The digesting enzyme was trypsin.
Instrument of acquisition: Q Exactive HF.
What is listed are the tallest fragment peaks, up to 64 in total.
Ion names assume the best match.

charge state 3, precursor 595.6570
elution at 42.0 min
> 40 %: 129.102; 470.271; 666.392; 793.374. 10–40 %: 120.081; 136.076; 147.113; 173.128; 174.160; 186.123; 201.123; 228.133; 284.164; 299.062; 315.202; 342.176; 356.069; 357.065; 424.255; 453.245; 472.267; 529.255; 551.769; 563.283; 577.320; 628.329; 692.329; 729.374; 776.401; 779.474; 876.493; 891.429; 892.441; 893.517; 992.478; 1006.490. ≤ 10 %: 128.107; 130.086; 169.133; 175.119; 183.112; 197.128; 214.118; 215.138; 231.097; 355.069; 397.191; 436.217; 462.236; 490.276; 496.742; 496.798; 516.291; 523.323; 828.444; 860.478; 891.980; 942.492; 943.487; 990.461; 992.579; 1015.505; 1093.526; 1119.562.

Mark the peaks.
{"y1": 147.113, "y3": 315.202, "y4": 462.236, "y5": 563.283, "y6": 692.329, "y7": 793.374, "y7^2": 397.191, "y8": 892.441, "y9": 1006.490, "y10": 1119.562, "b4": 470.271, "b5^2": 284.164, "b6": 666.392, "b7": 779.474, "b8": 893.517, "b9": 992.579, "b9^2": 496.798, "y1-18": 129.102, "y1-17": 130.086, "y2-17": 201.123, "y6-64": 628.329, "y7-64": 729.374, "y8-64": 828.444, "y9-64": 942.492, "y10-17^2": 551.769, "b4-17": 453.245, "b8-17": 876.493, "int VP-28": 169.133, "int NV-28": 186.123, "int VP": 197.128, "int NV": 214.118, "int QV": 228.133, "int TE": 231.097, "int NQV": 342.176, "int QVPV": 424.255, "int PVLNV": 523.323, "y9-64 iso1": 943.487}

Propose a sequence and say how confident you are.
1. KNQVPVLNVTETM[+15.9949]PAK | 0.99

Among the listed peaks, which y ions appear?
y1, y3, y4, y5, y6, y7, y8, y9 and y10.